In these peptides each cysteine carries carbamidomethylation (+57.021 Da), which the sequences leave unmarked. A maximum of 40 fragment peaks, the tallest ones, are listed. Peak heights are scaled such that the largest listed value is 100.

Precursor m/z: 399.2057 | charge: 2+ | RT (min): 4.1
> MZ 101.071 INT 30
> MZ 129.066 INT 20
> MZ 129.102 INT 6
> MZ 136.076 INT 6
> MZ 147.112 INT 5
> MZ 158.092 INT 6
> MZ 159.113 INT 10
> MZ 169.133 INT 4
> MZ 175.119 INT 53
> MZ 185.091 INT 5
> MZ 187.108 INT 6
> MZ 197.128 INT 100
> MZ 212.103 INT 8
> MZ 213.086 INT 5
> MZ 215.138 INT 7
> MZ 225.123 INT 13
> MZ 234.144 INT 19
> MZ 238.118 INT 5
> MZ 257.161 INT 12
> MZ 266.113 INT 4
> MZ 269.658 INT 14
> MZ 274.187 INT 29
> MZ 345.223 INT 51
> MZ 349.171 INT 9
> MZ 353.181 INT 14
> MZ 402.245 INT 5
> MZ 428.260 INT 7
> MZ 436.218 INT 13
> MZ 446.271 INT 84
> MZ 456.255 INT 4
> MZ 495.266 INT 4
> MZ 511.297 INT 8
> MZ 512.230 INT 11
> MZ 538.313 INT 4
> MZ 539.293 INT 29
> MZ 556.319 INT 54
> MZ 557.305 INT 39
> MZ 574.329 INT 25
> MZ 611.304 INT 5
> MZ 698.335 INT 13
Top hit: VSVYDSK
Match probability: 90%
Alternative assignments: none in contention
Modifications: none; Theoretical neutral mass: 796.3967 Da; Error: +0.2 ppm; Intensity explained: 12%; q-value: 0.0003; Measured neutral mass: 796.397 Da; Order taken from the database: none
Peak annotations: y(1) (147.112), y(2) (234.144), y(3) (349.171), y(4) (512.230), y(5) (611.304), y(6) (698.335), b(2) (187.108), y(1)-H2O (129.102), a(2) (159.113), imm. Y (136.076)

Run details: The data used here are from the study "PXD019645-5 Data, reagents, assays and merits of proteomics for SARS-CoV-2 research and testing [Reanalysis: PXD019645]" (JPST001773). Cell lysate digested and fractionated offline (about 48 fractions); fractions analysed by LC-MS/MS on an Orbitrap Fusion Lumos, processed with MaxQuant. Digestion enzyme: trypsin. MS/MS acquired on Orbitrap Fusion Lumos.